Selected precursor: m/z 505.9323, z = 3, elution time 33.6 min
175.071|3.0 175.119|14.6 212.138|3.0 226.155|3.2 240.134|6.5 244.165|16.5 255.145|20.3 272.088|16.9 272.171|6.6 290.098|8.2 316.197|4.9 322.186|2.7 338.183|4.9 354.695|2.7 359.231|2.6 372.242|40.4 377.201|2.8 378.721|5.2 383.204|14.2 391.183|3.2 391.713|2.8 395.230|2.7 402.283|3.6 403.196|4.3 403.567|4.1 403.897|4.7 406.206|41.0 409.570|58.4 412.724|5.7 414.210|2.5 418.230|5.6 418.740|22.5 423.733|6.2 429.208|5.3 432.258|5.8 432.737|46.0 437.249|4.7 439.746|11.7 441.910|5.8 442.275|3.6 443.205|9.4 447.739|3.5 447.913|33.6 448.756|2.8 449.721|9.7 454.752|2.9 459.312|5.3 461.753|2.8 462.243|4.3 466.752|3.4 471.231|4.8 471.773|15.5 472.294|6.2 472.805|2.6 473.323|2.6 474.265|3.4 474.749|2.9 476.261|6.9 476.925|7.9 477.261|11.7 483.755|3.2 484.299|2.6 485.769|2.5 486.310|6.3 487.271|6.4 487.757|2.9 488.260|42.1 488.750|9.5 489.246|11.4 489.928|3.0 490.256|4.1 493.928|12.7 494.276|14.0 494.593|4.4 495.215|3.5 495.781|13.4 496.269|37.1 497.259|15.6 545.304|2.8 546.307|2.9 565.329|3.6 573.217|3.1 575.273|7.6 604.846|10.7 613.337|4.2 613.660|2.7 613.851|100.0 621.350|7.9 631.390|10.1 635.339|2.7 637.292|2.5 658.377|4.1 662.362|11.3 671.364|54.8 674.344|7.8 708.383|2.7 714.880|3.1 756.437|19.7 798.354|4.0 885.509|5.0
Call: SSDPADRGVGTAVKR - 99%
Elemental formula: C61H106N22O23 | Error: -3.3 ppm | Intensity explained: 36% | Bond coverage: 9 of 14 | Neutral mass: 1514.775 Da | Residues whose order the peaks leave open: A5-D6, R7-V9, G10-T11, V13-K14
Annotation: 175.071: b2, 175.119: y1, 272.088: b3-H2O, 290.098: b3, 316.197: y6²⁺, 402.283: y3, 409.570: y12³⁺, 443.205: b9²⁺, 447.913: y13³⁺, 472.294: y9²⁺, 473.323: y4, 476.925: y14³⁺, 477.261: y14³⁺ 13C, 565.329: y11²⁺, 573.217: b6, 604.846: y12-H2O²⁺, 613.851: y12²⁺, 631.390: y6, 662.362: y13-H2O²⁺, 671.364: y13²⁺, 714.880: y14²⁺

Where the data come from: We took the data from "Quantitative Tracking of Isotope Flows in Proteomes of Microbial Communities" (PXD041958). Recorded for this sample: organism: acid mine drainage microbial community; material: biofilm; time: time point 0; setting: laboratory bioreactor, 40 °C, aerobic. The digestion used trypsin. The peptide ions were fragmented by CID; the mass spectrometer was LTQ Orbitrap Velos.